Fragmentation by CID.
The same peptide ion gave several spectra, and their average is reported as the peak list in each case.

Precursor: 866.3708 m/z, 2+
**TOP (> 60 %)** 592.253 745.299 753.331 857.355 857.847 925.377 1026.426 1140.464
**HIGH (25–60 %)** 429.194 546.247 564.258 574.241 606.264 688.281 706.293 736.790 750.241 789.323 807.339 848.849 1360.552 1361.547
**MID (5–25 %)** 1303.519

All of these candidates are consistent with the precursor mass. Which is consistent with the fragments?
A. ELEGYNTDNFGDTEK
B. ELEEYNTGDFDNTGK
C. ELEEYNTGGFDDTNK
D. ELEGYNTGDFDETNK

The peptide is ELEGYNTGDFDETNK (D). Number of matched b and y ions: 10 for A, 2 for B, 4 for C and 12 for D.

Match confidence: secure, 99%
Peak labels:
- y8, 925.377
- y10, 1140.464
- y9, 1026.426
- y13²⁺, 745.299
- prec-NH3²⁺, 857.847
- b5, 592.253
- prec-H2O²⁺, 857.355
- y6, 753.331
- b7, 807.339
- a5, 564.258
- b7-H2O, 789.323
- y12 isotope, 1361.547
- b4, 429.194
- b6-H2O, 688.281
- y5, 606.264
- y12, 1360.552
- b6, 706.293
- b5-H2O, 574.241
- y13-NH3²⁺, 736.790
- y11, 1303.519